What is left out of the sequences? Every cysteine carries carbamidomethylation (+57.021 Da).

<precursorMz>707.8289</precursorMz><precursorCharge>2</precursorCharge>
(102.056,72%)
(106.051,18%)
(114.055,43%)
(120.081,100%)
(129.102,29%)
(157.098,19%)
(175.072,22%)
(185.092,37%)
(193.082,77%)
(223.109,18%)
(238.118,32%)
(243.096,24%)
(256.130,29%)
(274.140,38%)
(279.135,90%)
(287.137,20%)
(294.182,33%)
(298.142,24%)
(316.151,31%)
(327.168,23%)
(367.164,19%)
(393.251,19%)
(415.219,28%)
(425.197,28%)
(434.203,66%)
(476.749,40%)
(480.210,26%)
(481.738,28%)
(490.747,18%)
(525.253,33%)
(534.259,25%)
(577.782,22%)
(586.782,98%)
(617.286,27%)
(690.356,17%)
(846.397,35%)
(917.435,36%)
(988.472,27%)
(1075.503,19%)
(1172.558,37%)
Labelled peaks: 106.051 [y1 +S]; 193.082 [y2 +S]; 617.286 [y6]; 846.397 [y8 +TQ]; 917.435 [y9 +A]; 988.472 [y10 +A]; 1075.503 [y11 +S]; 1172.558 [y12 +P]; 586.782 [y12++]; 114.055 [b1 +[Acetyl]-A]; 243.096 [b2 +E]; 175.072 [y2-H2O]; 577.782 [y12-H2O++]; 480.210 [b5-H2O]; 238.118 [int. PSA-H2O]; 256.130 [int. PSA]; 327.168 [int. PSAA]; 102.056 [imm(E)]
Candidates, best first: {"[Acetyl]-AEPSAATQSHSISS": "99%"}
Mods: acetylation on the N-terminus; Formula: C57H91N17O25; Calculated mass: 1413.6372 Da; Error: +4.3 ppm; Explained intensity: 47%; Backbone bonds with an ion: 9 of 13; Protein match: Reticulon-3 (RTN3, O95197); Residues whose order the peaks leave open: T7-Q8, S9-I12

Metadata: The sample material stems from Homo sapiens. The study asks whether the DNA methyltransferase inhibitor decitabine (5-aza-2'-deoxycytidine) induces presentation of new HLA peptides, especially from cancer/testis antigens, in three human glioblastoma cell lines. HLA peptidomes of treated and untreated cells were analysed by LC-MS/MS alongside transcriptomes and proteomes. Recorded for this sample: material: glioblastoma cell line cells. Peptide fragmentation: HCD.